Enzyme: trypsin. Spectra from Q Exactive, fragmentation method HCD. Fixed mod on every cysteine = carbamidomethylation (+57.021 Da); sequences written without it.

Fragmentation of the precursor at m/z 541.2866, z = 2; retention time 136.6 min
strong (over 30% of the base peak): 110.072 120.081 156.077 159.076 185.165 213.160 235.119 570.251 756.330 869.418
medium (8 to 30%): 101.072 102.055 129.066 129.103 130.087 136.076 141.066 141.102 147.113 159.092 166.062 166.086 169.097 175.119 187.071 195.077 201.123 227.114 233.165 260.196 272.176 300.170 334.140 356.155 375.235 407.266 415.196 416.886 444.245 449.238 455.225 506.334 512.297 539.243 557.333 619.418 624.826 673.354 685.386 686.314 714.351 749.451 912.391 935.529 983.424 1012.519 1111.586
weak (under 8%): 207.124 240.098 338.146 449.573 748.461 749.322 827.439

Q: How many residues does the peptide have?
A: 9 amino acid residues.

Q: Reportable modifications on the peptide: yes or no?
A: No, none.

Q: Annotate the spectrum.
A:
mz,ion
156.08,y1 +H
227.11,y2 +A
356.16,y3 +E
455.23,y4 +V
570.25,y5 +D
756.33,y6 +W
869.42,y7 +L
213.16,b2 +LV
338.15,y3-H2O
185.17,a2
415.20,internal LWD
102.06,Imm-E
110.07,Imm-H
159.09,Imm-W

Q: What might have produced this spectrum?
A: LVLWDVEAH (prob. 0.99)

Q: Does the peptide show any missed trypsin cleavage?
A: None.

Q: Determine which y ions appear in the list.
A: y1, y2, y3, y4, y5, y6 and y7.

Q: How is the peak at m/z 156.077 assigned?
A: The peak at m/z 156.077 comes from y1, that is, the last residue (H), charge 1+.